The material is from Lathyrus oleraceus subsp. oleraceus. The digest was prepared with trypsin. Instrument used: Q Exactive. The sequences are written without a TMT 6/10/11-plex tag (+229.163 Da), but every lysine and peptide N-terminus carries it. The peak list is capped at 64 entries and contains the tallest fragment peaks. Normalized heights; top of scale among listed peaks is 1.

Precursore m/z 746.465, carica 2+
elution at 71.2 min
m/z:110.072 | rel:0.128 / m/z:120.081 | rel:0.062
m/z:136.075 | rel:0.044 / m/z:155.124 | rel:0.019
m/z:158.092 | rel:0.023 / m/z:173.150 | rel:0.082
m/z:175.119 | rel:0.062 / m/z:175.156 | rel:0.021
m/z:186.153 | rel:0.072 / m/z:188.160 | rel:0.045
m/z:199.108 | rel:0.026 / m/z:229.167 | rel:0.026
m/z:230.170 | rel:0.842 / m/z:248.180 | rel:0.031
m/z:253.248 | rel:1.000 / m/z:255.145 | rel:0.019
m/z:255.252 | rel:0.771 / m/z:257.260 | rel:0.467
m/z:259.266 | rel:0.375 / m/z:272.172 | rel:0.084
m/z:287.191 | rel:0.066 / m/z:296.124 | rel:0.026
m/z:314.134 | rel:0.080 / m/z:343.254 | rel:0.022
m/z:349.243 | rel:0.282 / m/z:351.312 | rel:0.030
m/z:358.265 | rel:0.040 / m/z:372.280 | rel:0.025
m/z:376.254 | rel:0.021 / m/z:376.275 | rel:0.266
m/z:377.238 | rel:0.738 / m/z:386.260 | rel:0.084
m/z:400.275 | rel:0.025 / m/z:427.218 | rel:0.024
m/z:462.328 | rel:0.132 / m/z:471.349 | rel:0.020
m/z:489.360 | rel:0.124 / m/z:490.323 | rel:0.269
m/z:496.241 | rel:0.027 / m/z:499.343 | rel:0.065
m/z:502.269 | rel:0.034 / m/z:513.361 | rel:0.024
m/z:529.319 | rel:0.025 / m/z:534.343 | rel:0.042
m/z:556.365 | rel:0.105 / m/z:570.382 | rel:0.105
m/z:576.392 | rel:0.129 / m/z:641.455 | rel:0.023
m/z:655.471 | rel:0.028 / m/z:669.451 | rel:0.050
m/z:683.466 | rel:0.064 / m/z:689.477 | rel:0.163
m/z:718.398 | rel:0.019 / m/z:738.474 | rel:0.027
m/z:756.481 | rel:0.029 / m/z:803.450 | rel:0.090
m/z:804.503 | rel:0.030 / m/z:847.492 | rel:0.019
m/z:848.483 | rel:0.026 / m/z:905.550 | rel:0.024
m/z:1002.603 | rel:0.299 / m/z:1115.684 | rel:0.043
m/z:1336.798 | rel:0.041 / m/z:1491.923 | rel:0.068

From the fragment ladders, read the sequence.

At charge 2+, a precursor m/z of 746.465 gives a neutral mass of 1490.915 Da.

The y ions, taken from the C-terminus, build up from water plus a proton (19.018):
y1 376.275: +357.257 = K(+229.16)
y2 489.360: +113.085 = L/I
y3 576.392: +87.032 = S
y4 689.477: +113.085 = L/I
y5 804.503: +115.026 = D
y6 905.550: +101.047 = T
y7 1002.603: +97.053 = P
y8 1115.684: +113.081 = L/I
From the last y ion to the whole peptide (MH+): 376.24 = F with the terminal +229.16

Starting from a proton (1.007), the b series reads from the N-terminus:
b1 377.238: +376.231 = F with the terminal +229.16
b2 490.323: +113.085 = L/I
b ion 803.450: +313.127 = an unread stretch

Answer: the peptide is FIPTDLSLK, with calculated mass 1490.911 Da. Caveat: nothing in these steps tells L from I.

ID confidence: 99%
Fragment ions:
mz,ion
120.081,F immonium
230.170,whole tag
296.124,internal PTD-H2O
314.134,internal PTD
349.243,a1
358.265,y1-H2O
376.275,y1
377.238,b1
427.218,internal IPTD
462.328,a2
471.349,y2-H2O
489.360,y2
490.323,b2
576.392,y3
689.477,y4
803.450,b5
804.503,y5
905.550,y6
1002.603,y7
1115.684,y8
1491.923,prec